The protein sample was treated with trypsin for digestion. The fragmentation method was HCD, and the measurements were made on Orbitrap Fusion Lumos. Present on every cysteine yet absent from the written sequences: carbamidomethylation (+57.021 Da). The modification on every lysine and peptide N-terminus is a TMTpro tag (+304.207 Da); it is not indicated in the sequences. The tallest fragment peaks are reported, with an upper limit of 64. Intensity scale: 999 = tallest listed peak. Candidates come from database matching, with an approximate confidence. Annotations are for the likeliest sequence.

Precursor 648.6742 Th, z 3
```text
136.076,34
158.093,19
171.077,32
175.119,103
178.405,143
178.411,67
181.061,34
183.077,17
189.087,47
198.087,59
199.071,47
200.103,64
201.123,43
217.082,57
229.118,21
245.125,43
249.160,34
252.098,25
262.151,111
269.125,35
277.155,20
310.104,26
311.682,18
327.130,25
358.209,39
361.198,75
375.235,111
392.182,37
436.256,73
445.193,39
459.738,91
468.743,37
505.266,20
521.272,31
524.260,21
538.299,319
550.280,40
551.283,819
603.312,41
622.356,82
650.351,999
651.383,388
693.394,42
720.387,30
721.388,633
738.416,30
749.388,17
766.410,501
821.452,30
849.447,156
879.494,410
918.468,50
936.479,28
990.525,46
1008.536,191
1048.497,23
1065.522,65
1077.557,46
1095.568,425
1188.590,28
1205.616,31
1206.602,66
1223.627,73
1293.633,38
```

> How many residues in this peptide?
A total of 14 residues.

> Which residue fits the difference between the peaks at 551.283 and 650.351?
The two peaks differ by 99.068; this matches valine (V), residue mass 99.068.

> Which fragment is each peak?
ion	m/z
y1	175.119
y2	262.151
y3	375.235
y4	538.299
y5	651.383
y6	766.410
y7	879.494
y8	1008.536
y9	1095.568
y10	1223.627
b1	436.256
b2	551.283
b3	650.351
b4	721.388
b5	849.447
b6	936.479
b7	1065.522
b9	1293.633
y1-17	158.093
y2-17	245.125
y3-17	358.209
y4-17	521.272
y6-17	749.388
y8-18	990.525
y9-18	1077.557
y10-18	1205.616
y10-17	1206.602
y10-18(2+)	603.312
b6-18	918.468
b7-17	1048.497
a3	622.356
a4	693.394
a5	821.452
internal SE-28	189.087
internal SE-18	199.071
internal AQ	200.103
internal LS	201.123
internal SE	217.082
internal LD	229.118
internal IY-28	249.160
internal IY	277.155
internal DIY	392.182
internal SELD	445.193
internal LDIY	505.266
imm(Y)	136.076

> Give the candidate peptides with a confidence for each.
* MDVAQSELDIYLSR (confident)